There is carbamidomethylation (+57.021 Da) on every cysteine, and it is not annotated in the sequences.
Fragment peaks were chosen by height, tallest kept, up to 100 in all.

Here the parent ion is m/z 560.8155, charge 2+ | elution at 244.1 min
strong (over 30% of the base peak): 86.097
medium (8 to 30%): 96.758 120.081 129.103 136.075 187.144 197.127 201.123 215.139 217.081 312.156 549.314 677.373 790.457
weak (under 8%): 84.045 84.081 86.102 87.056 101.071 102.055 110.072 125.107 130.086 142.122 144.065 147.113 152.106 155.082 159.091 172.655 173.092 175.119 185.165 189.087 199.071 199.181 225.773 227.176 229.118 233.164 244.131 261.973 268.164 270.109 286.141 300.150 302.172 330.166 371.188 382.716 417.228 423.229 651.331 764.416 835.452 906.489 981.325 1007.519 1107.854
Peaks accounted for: 147.113: y(1) +K; 423.229: y(3) +FE; 651.331: y(5) +DL; 764.416: y(6) +L; 382.716: y(6)²⁺; 835.452: y(7) +A; 906.489: y(8) +A; 215.139: b(2) +LT; 129.103: y(1)-H2O; 130.086: y(1)-NH3; 197.127: b(2)-H2O; 268.164: b(3)-H2O; 187.144: a(2); 155.082: int TA-H2O; 173.092: int TA; 201.123: int LD-CO; 229.118: int LD; 244.131: int TAA; 84.045: Imm-E-H2O; 84.081: Imm-K-NH3; 86.097: Imm-L/I; 102.055: Imm-E; 120.081: Imm-F
Peptide candidates: {"LTAALDLFEK": 0.99}
Modifications: none
Monoisotopic mass: 1119.6176 Da
Precursor error: -1.0 ppm
Intensity explained: 56%
Backbone bonds with an ion: 6 of 9
Neutral mass: 1119.616 Da
Order not fixed by the main ion series: L1-T2, D6-L7, F8-E9

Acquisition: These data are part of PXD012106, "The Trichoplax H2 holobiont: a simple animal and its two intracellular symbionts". The sample was obtained from Trichoplax sp. H2. The sample: material: whole animals. Digested with trypsin. Which instrument and fragmentation? Q Exactive and HCD.